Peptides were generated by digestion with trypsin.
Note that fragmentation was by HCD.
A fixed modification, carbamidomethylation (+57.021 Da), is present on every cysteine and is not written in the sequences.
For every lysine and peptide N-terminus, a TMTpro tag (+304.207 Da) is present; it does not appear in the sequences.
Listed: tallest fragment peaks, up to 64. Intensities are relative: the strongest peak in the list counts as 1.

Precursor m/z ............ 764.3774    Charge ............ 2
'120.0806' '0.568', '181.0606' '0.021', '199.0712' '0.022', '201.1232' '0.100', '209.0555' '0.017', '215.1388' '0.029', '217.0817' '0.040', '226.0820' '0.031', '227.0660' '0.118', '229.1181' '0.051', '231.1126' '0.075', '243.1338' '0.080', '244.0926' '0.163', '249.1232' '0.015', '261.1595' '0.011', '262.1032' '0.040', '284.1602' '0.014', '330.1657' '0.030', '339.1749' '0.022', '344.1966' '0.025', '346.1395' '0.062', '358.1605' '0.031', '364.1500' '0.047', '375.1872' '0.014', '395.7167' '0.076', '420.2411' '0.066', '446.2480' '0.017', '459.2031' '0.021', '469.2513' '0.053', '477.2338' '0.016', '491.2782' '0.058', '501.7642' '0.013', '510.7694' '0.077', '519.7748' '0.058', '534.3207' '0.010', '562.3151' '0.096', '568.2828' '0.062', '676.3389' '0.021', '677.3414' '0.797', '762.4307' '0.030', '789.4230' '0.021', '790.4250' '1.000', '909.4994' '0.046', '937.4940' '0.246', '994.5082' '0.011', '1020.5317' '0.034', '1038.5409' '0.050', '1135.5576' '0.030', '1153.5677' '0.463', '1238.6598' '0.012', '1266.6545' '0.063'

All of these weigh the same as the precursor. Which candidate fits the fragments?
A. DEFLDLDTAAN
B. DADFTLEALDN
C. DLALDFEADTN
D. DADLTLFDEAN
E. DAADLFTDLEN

E (DAADLFTDLEN). b and y ions matched: 1 for A, 2 for B, 1 for C, 2 for D and 11 for E.

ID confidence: firm
Fragment annotation: [(120.0806, "immonium F"), (199.0712, "internal TD-H2O"), (201.1232, "internal DL-CO"), (215.1388, "internal LE-CO"), (217.0817, "internal TD"), (229.1181, "internal DL"), (231.1126, "internal FT-H2O"), (243.1338, "internal LE"), (244.0926, "y2-H2O"), (249.1232, "internal FT"), (261.1595, "internal LF"), (262.1032, "y2"), (330.1657, "internal TDL"), (346.1395, "internal FTD-H2O"), (358.1605, "y3-NH3"), (364.1500, "internal FTD"), (375.1872, "y3"), (420.2411, "b1"), (477.2338, "internal DLFT"), (491.2782, "b2"), (534.3207, "a3"), (562.3151, "b3"), (677.3414, "b4"), (762.4307, "a5"), (790.4250, "b5"), (909.4994, "a6"), (937.4940, "b6"), (1020.5317, "b7-H2O"), (1038.5409, "b7"), (1135.5576, "b8-H2O"), (1153.5677, "b8"), (1238.6598, "a9"), (1266.6545, "b9")]